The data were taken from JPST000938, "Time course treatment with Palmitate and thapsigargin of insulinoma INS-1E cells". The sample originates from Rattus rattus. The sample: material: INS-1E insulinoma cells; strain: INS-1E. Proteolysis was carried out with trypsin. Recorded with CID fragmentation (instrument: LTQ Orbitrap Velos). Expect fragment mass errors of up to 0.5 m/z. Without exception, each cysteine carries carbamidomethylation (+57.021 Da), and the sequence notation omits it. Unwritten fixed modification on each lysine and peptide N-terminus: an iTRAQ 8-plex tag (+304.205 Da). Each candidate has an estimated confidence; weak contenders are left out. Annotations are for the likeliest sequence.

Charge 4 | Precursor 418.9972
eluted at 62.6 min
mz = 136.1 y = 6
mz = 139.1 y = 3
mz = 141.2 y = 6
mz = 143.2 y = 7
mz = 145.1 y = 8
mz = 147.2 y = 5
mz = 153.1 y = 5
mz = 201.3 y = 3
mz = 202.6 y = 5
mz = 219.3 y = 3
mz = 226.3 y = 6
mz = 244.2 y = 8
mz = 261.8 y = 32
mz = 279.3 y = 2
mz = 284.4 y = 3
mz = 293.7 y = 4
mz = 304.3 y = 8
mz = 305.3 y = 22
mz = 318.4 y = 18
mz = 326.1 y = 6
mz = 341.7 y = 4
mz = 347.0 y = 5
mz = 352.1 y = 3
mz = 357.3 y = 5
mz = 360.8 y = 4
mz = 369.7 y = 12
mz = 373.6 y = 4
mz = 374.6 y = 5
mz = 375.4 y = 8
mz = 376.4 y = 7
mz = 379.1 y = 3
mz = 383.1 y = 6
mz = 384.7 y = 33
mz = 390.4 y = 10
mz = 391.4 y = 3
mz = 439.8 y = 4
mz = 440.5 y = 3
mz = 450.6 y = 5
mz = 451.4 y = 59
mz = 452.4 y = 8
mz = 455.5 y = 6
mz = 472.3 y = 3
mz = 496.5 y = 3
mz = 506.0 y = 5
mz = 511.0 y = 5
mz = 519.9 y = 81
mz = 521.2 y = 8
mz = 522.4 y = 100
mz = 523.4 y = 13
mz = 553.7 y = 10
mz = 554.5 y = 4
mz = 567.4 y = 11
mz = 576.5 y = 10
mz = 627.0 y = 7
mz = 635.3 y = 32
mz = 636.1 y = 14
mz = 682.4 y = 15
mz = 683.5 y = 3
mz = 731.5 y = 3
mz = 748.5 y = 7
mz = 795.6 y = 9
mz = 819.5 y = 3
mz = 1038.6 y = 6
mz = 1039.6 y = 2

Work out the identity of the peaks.
y1 451.4, y1^2+ 226.3, y2 522.4, y2^2+ 261.8, y3^2+ 318.4, y5^2+ 439.8, y6^2+ 496.5, y7^2+ 553.7, y8^2+ 635.3, b3 682.4, b4 795.6, b5^2+ 455.5, b6 1038.6, b6^2+ 519.9, b7^2+ 576.5, b2 or b7-H2O^2+ 567.4, imm(Y) 136.1, y1 isotope 452.4, y2 isotope 523.4, b3 isotope 683.5, b6 isotope 1039.6

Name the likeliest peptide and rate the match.
1) VYDLNEIAK (99%)

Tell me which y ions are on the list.
y1, y2, y3, y5, y6, y7 and y8.

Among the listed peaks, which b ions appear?
b3, b4, b5, b6 and b7.

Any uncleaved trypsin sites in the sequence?
Zero.